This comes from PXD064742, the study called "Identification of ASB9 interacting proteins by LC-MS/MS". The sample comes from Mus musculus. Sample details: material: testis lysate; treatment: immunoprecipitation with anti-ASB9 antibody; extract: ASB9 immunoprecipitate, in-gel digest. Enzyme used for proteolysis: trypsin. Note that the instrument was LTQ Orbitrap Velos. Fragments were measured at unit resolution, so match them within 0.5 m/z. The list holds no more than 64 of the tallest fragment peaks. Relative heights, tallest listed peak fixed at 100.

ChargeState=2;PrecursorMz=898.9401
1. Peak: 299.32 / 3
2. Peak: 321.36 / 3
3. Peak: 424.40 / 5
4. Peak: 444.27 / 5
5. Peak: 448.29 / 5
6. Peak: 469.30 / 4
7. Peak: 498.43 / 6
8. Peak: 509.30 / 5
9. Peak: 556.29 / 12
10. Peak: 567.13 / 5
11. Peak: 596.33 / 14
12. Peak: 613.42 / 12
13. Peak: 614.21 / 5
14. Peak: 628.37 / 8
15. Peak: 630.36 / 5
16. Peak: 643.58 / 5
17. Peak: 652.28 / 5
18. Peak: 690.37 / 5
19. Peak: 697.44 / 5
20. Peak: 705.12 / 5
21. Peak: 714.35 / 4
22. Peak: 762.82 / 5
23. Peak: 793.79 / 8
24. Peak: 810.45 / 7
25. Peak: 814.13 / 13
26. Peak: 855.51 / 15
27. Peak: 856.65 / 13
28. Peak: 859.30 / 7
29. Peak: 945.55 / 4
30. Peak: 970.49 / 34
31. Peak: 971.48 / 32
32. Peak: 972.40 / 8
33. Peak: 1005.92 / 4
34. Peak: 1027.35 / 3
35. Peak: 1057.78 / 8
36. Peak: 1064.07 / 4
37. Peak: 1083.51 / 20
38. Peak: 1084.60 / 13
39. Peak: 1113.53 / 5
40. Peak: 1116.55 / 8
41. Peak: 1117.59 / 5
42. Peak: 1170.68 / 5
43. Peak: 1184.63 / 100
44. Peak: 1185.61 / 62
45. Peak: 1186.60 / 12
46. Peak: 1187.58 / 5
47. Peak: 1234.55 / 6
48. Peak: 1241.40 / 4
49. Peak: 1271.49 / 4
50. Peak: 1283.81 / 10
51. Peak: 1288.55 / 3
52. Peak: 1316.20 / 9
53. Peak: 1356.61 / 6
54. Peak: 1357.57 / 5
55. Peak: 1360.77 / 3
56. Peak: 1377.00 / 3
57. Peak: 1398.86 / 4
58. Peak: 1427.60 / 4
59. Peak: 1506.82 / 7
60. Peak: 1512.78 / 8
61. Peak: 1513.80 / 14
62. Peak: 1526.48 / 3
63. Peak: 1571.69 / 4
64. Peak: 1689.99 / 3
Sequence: LEEALGTLMSALDDYR
Estimated confidence: 90%
Runners-up: none found
Elemental formula: C77H125N19O28S; Explained intensity: 46%; Protein: Rho family-interacting cell polarization regulator 1 (Ripor1, Q68FE6); Location: 794-809; Protein's organism: Mus musculus
Fragment matches:
970.49: y8
1083.51: y9
1184.63: y10
556.29: b5
613.42: b6
714.35: b7
1116.55: b11
596.33: b6-17
810.45: b8-17
1084.60: y9 13C
1117.59: b11 13C
1185.61: y10 13C